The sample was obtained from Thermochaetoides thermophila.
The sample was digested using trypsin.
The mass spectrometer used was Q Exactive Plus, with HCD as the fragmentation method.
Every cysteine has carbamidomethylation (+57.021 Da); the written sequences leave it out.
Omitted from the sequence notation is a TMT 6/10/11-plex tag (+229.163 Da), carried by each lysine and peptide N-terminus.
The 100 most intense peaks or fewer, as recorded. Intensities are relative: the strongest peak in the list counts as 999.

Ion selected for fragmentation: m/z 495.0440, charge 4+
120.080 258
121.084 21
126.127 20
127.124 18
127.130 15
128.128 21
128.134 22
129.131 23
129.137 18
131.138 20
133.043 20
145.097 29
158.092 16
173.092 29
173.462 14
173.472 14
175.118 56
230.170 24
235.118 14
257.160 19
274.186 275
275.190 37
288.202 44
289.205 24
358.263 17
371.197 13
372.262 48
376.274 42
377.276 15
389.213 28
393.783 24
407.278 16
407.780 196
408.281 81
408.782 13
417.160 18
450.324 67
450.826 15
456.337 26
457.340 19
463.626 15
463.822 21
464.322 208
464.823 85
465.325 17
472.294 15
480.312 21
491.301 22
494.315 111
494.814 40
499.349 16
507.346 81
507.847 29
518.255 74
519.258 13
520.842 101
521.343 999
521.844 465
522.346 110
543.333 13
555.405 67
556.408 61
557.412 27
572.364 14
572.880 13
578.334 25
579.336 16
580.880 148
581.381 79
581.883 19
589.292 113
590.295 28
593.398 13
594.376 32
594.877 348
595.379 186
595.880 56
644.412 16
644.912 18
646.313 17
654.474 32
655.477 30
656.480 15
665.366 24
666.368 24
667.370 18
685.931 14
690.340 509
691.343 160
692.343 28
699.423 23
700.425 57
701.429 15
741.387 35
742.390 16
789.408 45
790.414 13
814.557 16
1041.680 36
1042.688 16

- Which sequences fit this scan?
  {"KGVAINFVTAEDVR": "99%"}

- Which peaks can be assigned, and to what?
  120.080 imm F, 121.084 imm F iso1, 126.127 reporter, 127.124 reporter, 127.130 reporter, 128.128 reporter, 128.134 reporter, 129.131 reporter, 129.137 reporter, 131.138 reporter, 145.097 int TA-CO, 158.092 y1-NH3, 173.092 int TA, 175.118 y1, 230.170 whole tag, 257.160 y2-NH3, 274.186 y2, 275.190 y2 iso1, 372.262 b3(2+), 389.213 y3, 407.780 b4(2+), 408.281 b4(2+) iso1, 408.782 b4(2+) iso2, 417.160 int TAED, 464.322 b5(2+), 464.823 b5(2+) iso1, 465.325 b5(2+) iso2, 518.255 y4, 519.258 y4 iso1, 521.343 b6(2+), 521.844 b6(2+) iso1, 522.346 b6(2+) iso2, 589.292 y5, 590.295 y5 iso1, 594.877 b7(2+), 595.379 b7(2+) iso1, 595.880 b7(2+) iso2, 644.412 b8(2+), 644.912 b8(2+) iso1, 685.931 b9-H2O(2+), 690.340 y6, 691.343 y6 iso1, 692.343 y6 iso2, 789.408 y7, 790.414 y7 iso1, 814.557 b4, 1041.680 b6, 1042.688 b6 iso1
Probably mixed in: LLVVCSSDK, 3+, precursor 493.62. Ions: 376.274 y1, 456.337 b2, 491.301 y2, 555.405 b3, 578.334 y3, 654.474 b4, 665.366 y4